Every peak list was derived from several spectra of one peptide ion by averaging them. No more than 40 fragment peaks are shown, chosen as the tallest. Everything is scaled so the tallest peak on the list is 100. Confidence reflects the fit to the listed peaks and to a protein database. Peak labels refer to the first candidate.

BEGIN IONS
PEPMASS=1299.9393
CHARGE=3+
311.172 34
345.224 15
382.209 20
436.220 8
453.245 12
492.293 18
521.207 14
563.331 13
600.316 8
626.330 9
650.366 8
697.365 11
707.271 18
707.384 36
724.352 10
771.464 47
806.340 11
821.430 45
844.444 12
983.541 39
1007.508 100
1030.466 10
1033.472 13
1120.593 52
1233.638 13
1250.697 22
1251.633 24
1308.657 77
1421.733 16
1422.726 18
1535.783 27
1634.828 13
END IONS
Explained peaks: {"345.22": "y3", "492.29": "y4", "563.33": "y5", "650.37": "y6", "707.38": "y7", "821.43": "y8", "1007.51": "y9", "1120.59": "y10", "1251.63": "y11", "1308.66": "y12", "1421.73": "y13", "1535.78": "y14", "1634.83": "y15", "626.33": "b6", "697.37": "b7", "844.44": "b8", "1233.64": "y11-H2O", "311.17": "internal-PNV", "382.21": "internal-PNVA", "453.25": "internal-PNVAA", "521.21": "internal-PYME", "600.32": "internal-PNVAAF", "707.27": "internal-PYMEGE", "1422.73": "y13 iso1"}
Proposed peptide: LMPNVAAFNSDNPAN(deam)PYMEGEVNLGMIWNGSAFVAR
Posterior probability: 0.30
Alternative assignments: LMPNVAAFN(deam)SDNPANPYMEGEVNLGMIWNGSAFVAR - 0.30; LMPNVAAFNSDN(deam)PANPYMEGEVNLGMIWNGSAFVAR - 0.30
Organism: Escherichia coli

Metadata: The sample analysed here came from Escherichia coli. Fragmentation by HCD.